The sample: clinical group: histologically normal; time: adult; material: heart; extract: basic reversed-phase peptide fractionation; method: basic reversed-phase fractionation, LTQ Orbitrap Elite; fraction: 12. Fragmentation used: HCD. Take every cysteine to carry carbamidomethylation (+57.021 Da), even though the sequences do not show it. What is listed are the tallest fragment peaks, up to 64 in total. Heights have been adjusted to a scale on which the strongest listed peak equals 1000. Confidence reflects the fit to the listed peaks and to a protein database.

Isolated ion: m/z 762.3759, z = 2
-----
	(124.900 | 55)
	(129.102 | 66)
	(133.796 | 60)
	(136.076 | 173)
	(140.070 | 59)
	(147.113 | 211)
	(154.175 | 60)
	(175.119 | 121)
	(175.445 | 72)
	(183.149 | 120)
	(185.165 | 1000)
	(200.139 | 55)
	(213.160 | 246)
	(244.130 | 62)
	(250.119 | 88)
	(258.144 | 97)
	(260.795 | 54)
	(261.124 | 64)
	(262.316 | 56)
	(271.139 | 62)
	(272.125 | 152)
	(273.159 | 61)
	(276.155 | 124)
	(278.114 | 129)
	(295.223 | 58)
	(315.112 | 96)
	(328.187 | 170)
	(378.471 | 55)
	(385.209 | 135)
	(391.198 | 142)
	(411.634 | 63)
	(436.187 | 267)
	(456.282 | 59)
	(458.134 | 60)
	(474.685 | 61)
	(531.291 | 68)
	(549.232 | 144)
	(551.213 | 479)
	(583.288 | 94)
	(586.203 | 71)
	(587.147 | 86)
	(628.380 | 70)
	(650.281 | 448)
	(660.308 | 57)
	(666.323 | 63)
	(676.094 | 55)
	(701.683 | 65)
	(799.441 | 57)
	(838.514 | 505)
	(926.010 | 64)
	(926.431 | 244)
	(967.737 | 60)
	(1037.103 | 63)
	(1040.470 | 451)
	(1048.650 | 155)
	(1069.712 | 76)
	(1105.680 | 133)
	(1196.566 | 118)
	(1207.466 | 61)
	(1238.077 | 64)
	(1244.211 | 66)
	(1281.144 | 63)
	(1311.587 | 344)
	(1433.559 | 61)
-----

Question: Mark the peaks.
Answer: y1 at 147.11; y2 at 276.16; y3 at 436.19; y4 at 551.21; y5 at 650.28; y7 at 926.43; y8 at 1040.47; y10 at 1196.57; y11 at 1311.59; b2 at 213.16; b3 at 328.19; b4 at 385.21; y1-H2O at 129.10; y2-H2O at 258.14; a2 at 185.17; int(NY-CO) at 250.12; int(GVN) at 271.14; int(DGV) at 272.13; int(NY) at 278.11; int(NYL) at 391.20; imm(Y) at 136.08

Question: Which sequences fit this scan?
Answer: {"VIDGVNYLVDCEK": "99%"}

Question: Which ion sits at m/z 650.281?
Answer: The peak at m/z 650.281 is the ion y5, which here means the last 5 residues (VDCEK), charge 1+.

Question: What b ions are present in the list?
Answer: b2, b3 and b4.